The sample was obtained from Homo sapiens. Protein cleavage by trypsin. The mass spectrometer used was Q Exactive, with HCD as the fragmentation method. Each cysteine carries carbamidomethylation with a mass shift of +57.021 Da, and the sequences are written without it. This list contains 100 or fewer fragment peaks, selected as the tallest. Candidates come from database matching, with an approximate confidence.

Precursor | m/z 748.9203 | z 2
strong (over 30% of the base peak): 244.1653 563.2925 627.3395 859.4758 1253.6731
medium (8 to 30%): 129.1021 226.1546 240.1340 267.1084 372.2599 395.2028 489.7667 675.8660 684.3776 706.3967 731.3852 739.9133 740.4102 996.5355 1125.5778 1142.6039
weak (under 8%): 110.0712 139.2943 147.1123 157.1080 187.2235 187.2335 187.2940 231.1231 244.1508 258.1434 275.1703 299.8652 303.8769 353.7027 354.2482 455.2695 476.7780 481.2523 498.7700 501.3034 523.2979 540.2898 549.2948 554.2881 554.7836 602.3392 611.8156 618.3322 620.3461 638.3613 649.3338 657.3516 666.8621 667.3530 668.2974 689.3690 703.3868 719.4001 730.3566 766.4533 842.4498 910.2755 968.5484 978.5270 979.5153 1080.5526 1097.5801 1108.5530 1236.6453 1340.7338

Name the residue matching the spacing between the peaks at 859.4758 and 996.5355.
The gap amounts to 137.0597; the matching residue is histidine (H) at residue mass 137.0589.

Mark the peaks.
110.0712 imm H; 129.1021 y1-18; 147.1123 y1; 226.1546 y2-18; 240.1340 internal EK-18; 244.1653 y2; 258.1434 internal EK; 267.1084 internal HE; 354.2482 y3-18; 372.2599 y3; 395.2028 internal EKH; 455.2695 b4; 489.7667 b8-18^2; 498.7700 b8^2; 501.3034 y4; 523.2979 internal KHEK; 554.2881 b9-18^2; 554.7836 b9-17^2; 563.2925 b9^2; 602.3392 b5; 618.3322 b10-18^2; 620.3461 y5-18; 627.3395 b10^2; 638.3613 y5; 666.8621 b11-18^2; 667.3530 b11-17^2; 675.8660 b11^2; 703.3868 a6; 731.3852 b6; 739.9133 p-18^2; 740.4102 p-17^2; 766.4533 y6; 842.4498 b7-17; 859.4758 b7; 978.5270 b8-18; 979.5153 b8-17; 996.5355 b8; 1097.5801 a9; 1108.5530 b9-17; 1125.5778 b9; 1236.6453 b10-17; 1253.6731 b10; 1340.7338 y11

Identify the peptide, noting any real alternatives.
RQGLFEKHEKPK
Assignment confidence: 0.99

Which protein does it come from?
Echinoderm microtubule-associated protein-like 2 (EML2, O95834), residues 242 to 253.

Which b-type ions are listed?
b4, b5, b6, b7, b8, b9, b10 and b11.

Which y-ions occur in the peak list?
y1, y2, y3, y4, y5, y6 and y11.

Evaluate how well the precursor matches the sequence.
The computed m/z is 748.9202; the error is therefore +0.1 ppm.